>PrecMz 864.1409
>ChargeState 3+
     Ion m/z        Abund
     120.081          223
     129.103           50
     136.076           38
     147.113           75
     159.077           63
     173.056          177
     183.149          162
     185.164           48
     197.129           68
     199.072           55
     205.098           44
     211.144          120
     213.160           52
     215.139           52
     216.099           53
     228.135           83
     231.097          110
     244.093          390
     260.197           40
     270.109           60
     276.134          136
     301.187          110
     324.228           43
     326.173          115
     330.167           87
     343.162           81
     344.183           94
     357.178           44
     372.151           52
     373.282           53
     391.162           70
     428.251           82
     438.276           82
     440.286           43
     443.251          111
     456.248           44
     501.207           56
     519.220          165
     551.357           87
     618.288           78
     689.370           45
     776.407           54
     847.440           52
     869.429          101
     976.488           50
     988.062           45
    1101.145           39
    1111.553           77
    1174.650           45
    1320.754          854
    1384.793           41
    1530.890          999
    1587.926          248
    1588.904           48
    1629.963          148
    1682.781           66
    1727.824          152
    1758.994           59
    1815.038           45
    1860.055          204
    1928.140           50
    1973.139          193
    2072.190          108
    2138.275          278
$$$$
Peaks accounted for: 147.113 [y1], 260.197 [y2], 373.282 [y3], 1320.754 [y11], 1530.890 [y13], 1629.963 [y14], 1758.994 [y15], 1860.055 [y16], 1973.139 [y17], 2072.190 [y18], 173.056 [b2], 244.093 [b3], 391.162 [b4], 519.220 [b6], 618.288 [b7], 129.103 [y1-H2O], 501.207 [b6-H2O], 216.099 [a3], 183.149 [PI-CO internal], 185.164 [VL-CO internal], 197.129 [VP internal], 205.098 [FG internal], 211.144 [PI internal], 213.160 [VL internal], 215.139 [LT internal], 228.135 [GAV internal], 231.097 [TE internal], 276.134 [GAF internal], 326.173 [EVP internal], 330.167 [TEV internal], 344.183 [LTE internal], 443.251 [VLTE internal], 120.081 [immonium F]
Ranked matches:
- DGAFGAVLTEVPIPEIDKHEVLIK - almost certain
Chemical formula: C119H192N28O36
Bonds covered: 13 of 23
Protein match: L-threonine 3-dehydrogenase (tdh, O31776)
Position in protein: 13-36
Taxon: Bacillus subtilis
Neutral mass: 2589.401 Da

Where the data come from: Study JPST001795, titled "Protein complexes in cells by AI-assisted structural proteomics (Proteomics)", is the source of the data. Sample source (organism): Bacillus subtilis subsp. subtilis str. 168. Conditions of this sample: strain: 168. Peptides were generated by digestion with trypsin. Instrument: Q Exactive.